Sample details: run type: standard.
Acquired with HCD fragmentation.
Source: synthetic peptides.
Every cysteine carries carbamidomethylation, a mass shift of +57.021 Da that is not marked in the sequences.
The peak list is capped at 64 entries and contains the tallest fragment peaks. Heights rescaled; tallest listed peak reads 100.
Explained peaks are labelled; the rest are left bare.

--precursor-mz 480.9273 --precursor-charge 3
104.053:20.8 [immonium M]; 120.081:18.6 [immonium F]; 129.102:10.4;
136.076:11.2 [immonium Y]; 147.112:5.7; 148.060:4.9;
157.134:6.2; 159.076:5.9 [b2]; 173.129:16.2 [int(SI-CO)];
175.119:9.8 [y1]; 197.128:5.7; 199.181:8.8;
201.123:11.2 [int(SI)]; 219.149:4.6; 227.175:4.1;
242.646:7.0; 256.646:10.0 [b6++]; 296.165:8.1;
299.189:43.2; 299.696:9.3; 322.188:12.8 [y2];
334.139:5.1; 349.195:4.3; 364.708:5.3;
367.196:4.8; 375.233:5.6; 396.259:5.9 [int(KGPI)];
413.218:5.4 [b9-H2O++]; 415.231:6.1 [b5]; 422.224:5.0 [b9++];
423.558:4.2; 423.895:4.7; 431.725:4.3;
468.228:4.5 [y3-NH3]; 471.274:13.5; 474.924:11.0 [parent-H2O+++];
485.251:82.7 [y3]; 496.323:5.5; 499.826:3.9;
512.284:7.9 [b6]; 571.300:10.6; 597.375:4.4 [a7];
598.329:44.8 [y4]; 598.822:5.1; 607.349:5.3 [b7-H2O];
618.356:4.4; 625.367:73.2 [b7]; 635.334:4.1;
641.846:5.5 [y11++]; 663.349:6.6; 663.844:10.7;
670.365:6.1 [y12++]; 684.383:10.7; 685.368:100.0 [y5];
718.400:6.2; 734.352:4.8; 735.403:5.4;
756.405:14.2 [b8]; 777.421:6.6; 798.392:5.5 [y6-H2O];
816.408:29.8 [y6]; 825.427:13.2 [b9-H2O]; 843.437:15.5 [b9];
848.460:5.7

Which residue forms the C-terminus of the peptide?
It is arginine (R).

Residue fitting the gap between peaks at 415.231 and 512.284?
The peaks are 97.053 apart, matching proline (P) with residue mass 97.053.

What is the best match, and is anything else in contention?
TGAKGPIMSIYFR [0.99]

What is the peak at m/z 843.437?
m/z 843.437 is b9: the first 9 residues (TGAKGPIMS), charge 1+.